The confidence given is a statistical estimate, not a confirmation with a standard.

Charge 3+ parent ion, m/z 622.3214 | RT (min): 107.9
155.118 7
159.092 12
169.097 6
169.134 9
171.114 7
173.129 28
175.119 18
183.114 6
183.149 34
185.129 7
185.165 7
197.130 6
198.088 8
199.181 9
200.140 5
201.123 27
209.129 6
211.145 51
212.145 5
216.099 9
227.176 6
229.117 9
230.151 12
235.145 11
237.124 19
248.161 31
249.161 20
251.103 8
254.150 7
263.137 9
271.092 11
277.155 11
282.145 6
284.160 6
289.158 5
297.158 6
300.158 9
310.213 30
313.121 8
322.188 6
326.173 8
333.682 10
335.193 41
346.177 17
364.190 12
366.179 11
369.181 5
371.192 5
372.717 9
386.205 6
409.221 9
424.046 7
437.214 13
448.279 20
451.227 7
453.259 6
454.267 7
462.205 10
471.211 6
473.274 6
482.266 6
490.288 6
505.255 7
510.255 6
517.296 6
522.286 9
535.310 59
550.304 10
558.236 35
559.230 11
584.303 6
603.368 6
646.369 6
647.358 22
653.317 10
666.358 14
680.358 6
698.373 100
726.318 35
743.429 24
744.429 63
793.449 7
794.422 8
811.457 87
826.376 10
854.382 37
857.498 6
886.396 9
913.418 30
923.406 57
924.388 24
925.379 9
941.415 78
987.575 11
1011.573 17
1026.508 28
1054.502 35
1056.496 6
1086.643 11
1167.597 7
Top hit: unidentified
Precursor neutral mass: 1863.942 Da

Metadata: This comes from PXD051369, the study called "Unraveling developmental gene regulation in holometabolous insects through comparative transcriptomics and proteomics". Sample origin: Bombyx mori. Sample conditions: material: whole animal; time: egg, freshly laid (white); stage: egg. Proteins were subjected to digestion with trypsin. Instrument = Orbitrap Exploris 480; fragmentation = HCD.